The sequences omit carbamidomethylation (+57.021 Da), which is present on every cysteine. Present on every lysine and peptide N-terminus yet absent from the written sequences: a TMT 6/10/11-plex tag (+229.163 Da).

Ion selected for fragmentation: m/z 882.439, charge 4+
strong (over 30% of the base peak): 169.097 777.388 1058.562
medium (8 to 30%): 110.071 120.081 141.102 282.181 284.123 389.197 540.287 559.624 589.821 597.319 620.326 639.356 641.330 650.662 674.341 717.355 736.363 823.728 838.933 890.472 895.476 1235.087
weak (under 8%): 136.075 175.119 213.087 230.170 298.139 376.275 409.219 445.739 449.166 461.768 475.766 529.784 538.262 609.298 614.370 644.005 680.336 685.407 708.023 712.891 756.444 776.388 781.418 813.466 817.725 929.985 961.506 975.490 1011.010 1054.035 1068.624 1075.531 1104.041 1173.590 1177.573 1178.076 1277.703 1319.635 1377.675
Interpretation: AALEAAGHEVVFHDLCAEGFDPALPAAEFSR
Chance of being right: 99%
Could also be: nothing close
Modifications: only the fixed ones | Chemical formula: C155[13C]4H237N40[15N]O48S | Intensity explained: 89% | Cleavages seen: 26 of 30 | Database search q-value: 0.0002 | Protein match: Flavodoxin family protein (DQK91_18370, A0A6P1ZCN4) | Taxon: Oceanidesulfovibrio marinus | Order not fixed by the main ion series: A1-E4, F29-S30
Fragment ions: H immonium = 110.071, F immonium = 120.081, internal PA-CO = 141.102, internal PA = 169.097, y1 = 175.119, internal DP = 213.087, tag ion = 230.170, internal PAL = 282.181, internal DPA = 284.123, y7++ = 389.197, y3 = 409.219, y8++ = 445.739, internal EGFD = 449.166, b8++ = 475.766, y10++ = 529.784, y4 = 538.262, b9++ = 540.287, b14+++ = 559.624, b10++ = 589.821, b15+++ = 597.319, y5 = 609.298, b4 = 614.370, b11++ = 639.356, b16+++ = 650.662, b17+++ = 674.341, y6 = 680.336, b5 = 685.407, b12++ = 712.891, b18+++ = 717.355, b19+++ = 736.363, b6 = 756.444, y7 = 777.388, b13++ = 781.418, b7 = 813.466, b21+++ = 823.728, b14++ = 838.933, y8 = 890.472, b15++ = 895.476, y9 = 961.506, b16++ = 975.490, b17++ = 1011.010, y10 = 1058.562, b18++ = 1075.531, b19++ = 1104.041, y11 = 1173.590, b20++ = 1177.573, b20++ isotope = 1178.076, b21++ = 1235.087, b11 = 1277.703, y13 = 1377.675

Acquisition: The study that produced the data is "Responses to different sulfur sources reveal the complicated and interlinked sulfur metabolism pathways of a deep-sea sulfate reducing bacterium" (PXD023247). The sample material stems from Oceanidesulfovibrio marinus. Sample conditions: run type: fraction series; strain: CS1; material: cells. The protein sample was treated with trypsin for digestion. MS/MS on Q Exactive Plus, fragmentation by HCD.